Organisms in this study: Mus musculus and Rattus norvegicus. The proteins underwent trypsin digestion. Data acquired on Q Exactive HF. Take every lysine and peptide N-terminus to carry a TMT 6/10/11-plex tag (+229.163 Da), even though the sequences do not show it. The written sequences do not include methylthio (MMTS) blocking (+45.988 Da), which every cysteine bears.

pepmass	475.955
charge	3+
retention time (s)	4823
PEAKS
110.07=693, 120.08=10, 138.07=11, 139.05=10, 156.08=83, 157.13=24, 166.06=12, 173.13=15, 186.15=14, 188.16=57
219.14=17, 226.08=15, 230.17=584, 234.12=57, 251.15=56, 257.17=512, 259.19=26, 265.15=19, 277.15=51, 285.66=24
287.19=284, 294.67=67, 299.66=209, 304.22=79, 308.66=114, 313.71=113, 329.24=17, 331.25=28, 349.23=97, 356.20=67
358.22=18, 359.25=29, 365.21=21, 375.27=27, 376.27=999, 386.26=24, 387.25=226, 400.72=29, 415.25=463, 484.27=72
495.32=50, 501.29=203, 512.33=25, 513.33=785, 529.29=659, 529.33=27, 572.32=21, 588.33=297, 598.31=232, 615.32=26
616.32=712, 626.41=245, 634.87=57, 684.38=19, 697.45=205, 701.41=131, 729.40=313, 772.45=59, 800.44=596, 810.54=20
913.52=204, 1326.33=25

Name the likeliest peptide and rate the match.
GQNSLALHK
P(correct): 99%

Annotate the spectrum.
110.07: imm H; 230.17: tag ion; 251.15: int(LH); 257.17: y2++; 259.19: a1+; 287.19: b1+; 313.71: y3++; 349.23: y4++; 359.25: y1-NH3+; 376.27: y1+; 387.25: a2+; 415.25: b2+; 495.32: y2-H2O+; 501.29: a3+; 513.33: y2+; 529.29: b3+; 588.33: a4+; 598.31: b4-H2O+; 616.32: b4+; 626.41: y3+; 697.45: y4+; 701.41: a5+; 729.40: b5+; 772.45: a6+; 800.44: b6+; 810.54: y5+; 913.52: b7+

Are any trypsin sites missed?
No missed cleavages.